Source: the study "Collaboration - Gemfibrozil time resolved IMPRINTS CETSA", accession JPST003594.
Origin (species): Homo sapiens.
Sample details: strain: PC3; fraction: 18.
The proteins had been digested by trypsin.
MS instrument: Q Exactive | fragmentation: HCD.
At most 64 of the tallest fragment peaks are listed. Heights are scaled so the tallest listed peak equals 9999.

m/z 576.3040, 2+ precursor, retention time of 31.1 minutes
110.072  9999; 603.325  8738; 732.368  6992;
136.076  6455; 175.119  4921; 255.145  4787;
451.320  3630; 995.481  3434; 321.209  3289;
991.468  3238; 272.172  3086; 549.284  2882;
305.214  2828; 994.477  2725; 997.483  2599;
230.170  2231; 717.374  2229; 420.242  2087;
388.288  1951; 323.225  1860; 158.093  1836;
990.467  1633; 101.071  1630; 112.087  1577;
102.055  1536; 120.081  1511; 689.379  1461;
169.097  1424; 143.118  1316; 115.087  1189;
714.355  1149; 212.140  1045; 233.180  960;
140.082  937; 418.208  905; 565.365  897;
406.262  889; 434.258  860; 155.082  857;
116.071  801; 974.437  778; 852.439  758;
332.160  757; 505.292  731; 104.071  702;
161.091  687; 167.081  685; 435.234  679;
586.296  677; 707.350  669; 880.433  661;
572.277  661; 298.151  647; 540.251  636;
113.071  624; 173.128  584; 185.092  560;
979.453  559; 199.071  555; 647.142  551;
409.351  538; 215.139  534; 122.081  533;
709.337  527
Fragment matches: 175.119 is y1, 272.172 is y2, 435.234 is y3, 603.325 is y5, 732.368 is y6, 420.242 is b1, 549.284 is b2, 717.374 is b4, 880.433 is b5, 158.093 is y1-NH3, 255.145 is y2-NH3, 418.208 is y3-NH3, 586.296 is y5-NH3, 714.355 is y6-H2O, 689.379 is a4, 852.439 is a5, 169.097 is int. PA, 332.160 is int. PAY, 102.055 is immonium E, 112.087 is immonium R-NH3, 136.076 is immonium Y, 305.214 is whole tag
Hits:
1. [+304.2071]-DEPAYPR 99%
Modifications: a TMTpro tag on the N-terminus | Formula: C45[13C]7H79N11[15N]2O16 | Calculated monoisotopic mass: 1150.5943 Da | Bonds covered: 5 of 6 | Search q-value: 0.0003 | Species: Homo sapiens